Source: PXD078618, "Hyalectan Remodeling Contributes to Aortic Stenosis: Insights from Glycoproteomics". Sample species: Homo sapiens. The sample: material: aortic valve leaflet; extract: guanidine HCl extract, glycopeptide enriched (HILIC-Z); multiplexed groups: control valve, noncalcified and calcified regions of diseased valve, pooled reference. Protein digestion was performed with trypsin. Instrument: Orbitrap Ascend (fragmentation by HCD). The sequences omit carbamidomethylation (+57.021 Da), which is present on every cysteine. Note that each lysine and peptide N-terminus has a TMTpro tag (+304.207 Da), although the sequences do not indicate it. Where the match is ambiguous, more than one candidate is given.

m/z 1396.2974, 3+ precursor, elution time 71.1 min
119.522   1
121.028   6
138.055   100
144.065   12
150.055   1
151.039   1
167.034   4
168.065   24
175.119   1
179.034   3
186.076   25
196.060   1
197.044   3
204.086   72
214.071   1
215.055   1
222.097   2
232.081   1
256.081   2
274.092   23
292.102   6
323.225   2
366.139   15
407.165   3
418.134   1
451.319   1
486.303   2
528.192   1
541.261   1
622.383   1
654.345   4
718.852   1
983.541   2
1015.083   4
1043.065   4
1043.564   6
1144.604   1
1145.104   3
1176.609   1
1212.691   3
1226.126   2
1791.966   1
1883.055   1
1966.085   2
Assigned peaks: -
Proposed peptides: unassigned
Measured neutral mass: 4185.870 Da